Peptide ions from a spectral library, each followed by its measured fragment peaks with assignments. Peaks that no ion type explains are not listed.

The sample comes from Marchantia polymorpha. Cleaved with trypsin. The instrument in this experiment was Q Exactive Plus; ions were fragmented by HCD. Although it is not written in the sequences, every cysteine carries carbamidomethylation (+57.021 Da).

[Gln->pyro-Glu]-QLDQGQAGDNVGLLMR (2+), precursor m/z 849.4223
    (1230.6190, 36.4) y12
    (1173.5908, 15.0) y11
    (1109.4745, 14.5) b11
    (1045.5446, 99.0) y10
    (974.5084, 100.0) y9
    (917.4824, 39.2) y8
    (802.4611, 30.5) y7
    (724.3236, 39.3) b7
    (688.4136, 13.0) y6
    (653.2833, 17.3) b6
    (589.3480, 64.9) y5
    (525.2287, 44.0) b5
    (468.2081, 26.9) b4
    (419.2415, 43.4) y3
    (357.1775, 26.6) internal LDQ
    (340.1491, 24.1) b3
    (306.1588, 32.2) y2
    (301.1137, 10.5) internal DQG
    (244.0923, 30.3) internal DQ
    (225.1225, 13.3) b2
    (197.1284, 21.3) a2
    (186.0873, 10.3) internal QG
    (175.1186, 49.6) y1
    (101.0713, 10.2) imm. Q
Reliability: 90%

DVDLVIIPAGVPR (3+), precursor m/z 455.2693
    (921.5829, 1.2) y9
    (822.5170, 8.1) y8
    (709.4314, 7.2) y7
    (655.3665, 4.8) b6
    (596.3494, 100.0) y6
    (579.3229, 2.9) y6-NH3
    (542.2801, 27.4) b5
    (524.2666, 2.2) b5-H2O
    (514.2871, 4.5) a5
    (499.2971, 30.9) y5
    (443.2120, 42.9) b4
    (441.2686, 8.8) internal DLVI
    (428.2598, 29.2) y4
    (427.2538, 1.8) internal VDLV
    (425.2003, 1.9) b4-H2O
    (415.2170, 7.1) a4
    (371.2378, 2.2) y3
    (355.2197, 1.2) y7^2
    (330.1280, 24.7) b3
    (328.1853, 23.6) internal VDL
    (326.2428, 1.6) internal LVI
    (325.1856, 3.0) internal PAGV
    (298.6782, 56.5) y6^2
    (272.1713, 8.6) y2
    (255.1441, 12.7) y2-NH3
    (229.1175, 16.0) internal DL
    (226.1174, 4.4) internal PAG
    (215.1018, 12.4) b2
    (213.1593, 7.5) internal LV
    (201.1227, 8.1) internal DL-CO
    (187.1070, 44.7) a2
    (185.1643, 3.9) internal LV-CO
    (175.1184, 2.8) y1
    (169.0963, 9.5) internal PA
    (141.1018, 11.5) internal PA-CO
Reliability: 99%